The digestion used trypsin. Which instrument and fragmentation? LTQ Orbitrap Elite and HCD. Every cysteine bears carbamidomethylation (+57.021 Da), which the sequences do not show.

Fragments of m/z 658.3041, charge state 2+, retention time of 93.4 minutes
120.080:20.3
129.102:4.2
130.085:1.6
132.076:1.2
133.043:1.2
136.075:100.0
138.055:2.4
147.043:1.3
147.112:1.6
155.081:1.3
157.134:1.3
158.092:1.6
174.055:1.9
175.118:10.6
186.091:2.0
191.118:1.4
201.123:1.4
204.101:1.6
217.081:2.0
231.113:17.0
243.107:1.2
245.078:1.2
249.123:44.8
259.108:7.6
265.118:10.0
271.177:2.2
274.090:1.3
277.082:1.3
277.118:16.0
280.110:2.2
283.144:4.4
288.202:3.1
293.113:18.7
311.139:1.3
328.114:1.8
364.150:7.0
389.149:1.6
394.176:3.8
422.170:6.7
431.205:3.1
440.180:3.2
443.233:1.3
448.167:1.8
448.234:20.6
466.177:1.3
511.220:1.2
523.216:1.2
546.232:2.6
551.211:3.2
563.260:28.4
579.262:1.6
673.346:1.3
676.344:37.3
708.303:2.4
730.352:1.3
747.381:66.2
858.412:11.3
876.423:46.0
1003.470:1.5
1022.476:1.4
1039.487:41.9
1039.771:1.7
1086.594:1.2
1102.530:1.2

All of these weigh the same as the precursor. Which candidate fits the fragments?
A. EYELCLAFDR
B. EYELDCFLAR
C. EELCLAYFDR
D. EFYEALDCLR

EFYEALDCLR (D). Totals of matched b and y ions: 2 for A, 2 for B, 1 for C and 10 for D.

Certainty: 99%
Ions assigned: 136.075 (imm Y) | 747.381 (y6) | 876.423 (y7) | 249.123 (a2) | 1039.487 (y8) | 676.344 (y5) | 563.260 (y4) | 448.234 (y3) | 120.080 (imm F) | 293.113 (int. YE) | 277.118 (b2) | 858.412 (y7-H2O) | 175.118 (y1) | 265.118 (int. YE-CO) | 259.108 (b2-H2O) | 364.150 (int. YEA) | 422.170 (b3-H2O) | 283.144 (int. FY-CO) | 551.211 (b4-H2O) | 440.180 (b3) | 288.202 (y2) | 431.205 (y3-NH3) | 546.232 (y4-NH3) | 271.177 (y2-NH3) | 158.092 (y1-NH3) | 389.149 (int. LDC) | 730.352 (y6-NH3) | 311.139 (int. FY) | 511.220 (int. FYEA) | 133.043 (imm C(cam))